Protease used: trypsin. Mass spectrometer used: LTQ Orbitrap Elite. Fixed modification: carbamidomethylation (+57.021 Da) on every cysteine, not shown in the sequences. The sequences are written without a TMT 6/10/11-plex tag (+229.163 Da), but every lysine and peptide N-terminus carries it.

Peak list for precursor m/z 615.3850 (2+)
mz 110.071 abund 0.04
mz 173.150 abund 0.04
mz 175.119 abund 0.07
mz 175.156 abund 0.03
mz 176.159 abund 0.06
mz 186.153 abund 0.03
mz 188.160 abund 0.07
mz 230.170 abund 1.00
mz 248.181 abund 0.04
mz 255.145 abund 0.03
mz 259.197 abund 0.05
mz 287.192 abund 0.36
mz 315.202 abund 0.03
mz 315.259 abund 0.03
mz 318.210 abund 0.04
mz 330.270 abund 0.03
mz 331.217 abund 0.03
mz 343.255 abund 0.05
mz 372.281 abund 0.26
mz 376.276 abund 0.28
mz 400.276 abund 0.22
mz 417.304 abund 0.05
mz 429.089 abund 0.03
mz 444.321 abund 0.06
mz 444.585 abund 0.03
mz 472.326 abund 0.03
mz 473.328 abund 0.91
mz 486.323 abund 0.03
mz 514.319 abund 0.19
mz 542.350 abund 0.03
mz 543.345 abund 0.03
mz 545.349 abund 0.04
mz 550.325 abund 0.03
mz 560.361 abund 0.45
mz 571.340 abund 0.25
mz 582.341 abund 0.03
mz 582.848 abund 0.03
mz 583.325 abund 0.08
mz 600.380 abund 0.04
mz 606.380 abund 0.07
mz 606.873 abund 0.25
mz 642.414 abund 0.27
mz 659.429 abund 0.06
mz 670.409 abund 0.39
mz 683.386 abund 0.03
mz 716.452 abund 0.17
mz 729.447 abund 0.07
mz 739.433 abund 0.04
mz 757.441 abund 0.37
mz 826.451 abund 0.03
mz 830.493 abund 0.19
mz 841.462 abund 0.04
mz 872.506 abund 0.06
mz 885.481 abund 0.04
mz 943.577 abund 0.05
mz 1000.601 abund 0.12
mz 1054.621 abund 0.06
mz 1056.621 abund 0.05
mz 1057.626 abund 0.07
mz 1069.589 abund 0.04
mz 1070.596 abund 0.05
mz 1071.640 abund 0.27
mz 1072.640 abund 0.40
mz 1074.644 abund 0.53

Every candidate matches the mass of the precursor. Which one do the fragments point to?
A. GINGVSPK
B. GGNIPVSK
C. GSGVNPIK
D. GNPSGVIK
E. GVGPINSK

A, that is, GINGVSPK. Matched b and y ions stand at 13 for A, 5 for B, 3 for C, 3 for D and 3 for E.

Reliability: 99%
Explained peaks:
376.276: y1
473.328: y2
560.361: y3
659.429: y4
716.452: y5
830.493: y6
943.577: y7
287.192: b1
400.276: b2
514.319: b3
571.340: b4
670.409: b5
757.441: b6
542.350: y3-18
739.433: b6-18
259.197: a1
372.281: a2
486.323: a3
543.345: a4
642.414: a5
729.447: a6
606.380: precursor-18(2+)
606.873: precursor-17(2+)
230.170: tag ion